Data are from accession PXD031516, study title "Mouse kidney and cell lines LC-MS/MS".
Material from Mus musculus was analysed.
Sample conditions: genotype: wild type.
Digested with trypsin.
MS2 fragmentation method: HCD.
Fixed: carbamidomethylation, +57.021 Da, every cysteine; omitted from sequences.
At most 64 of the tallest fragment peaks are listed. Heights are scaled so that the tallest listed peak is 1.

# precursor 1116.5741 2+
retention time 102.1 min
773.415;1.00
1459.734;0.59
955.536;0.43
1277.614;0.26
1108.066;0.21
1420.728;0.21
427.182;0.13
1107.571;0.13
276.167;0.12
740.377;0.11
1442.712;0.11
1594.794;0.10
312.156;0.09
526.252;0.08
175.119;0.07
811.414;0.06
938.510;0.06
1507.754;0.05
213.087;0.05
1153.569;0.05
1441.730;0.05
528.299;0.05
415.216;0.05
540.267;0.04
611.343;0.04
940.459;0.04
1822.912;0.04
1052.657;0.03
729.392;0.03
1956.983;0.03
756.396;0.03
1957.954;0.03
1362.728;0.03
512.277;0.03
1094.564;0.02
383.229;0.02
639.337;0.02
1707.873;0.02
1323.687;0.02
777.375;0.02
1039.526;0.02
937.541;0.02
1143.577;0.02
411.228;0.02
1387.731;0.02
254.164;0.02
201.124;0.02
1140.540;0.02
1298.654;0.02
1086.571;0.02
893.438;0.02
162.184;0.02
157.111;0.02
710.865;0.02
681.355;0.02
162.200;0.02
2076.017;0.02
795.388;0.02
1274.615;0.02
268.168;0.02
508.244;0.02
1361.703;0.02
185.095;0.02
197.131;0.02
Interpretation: RPVGGFLLDGFQGDPAVTETR
Confidence in the match: 90%
Mods: none
Precursor error: +0.1 ppm
Share of listed intensity explained: 65%
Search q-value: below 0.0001
Source protein: Queuine tRNA-ribosyltransferase accessory subunit 2 (Qtrt2, B8ZXI1)
Location: 212-232
Measured neutral mass: 2231.134 Da
Labelled peaks:
  175.119 y1
  201.124 int(VT)
  213.087 int(DP)
  254.164 b2
  268.168 int(PAV)
  276.167 y2
  756.396 y7-NH3
  773.415 y7
  938.510 b9-NH3
  940.459 y18++
  955.536 b9
  1107.571 precursor-H2O++
  1108.066 precursor-NH3++
  1277.614 y12
  1441.730 b14-H2O
  1442.712 b14-NH3
  1459.734 b14
  1822.912 y17
  1956.983 b19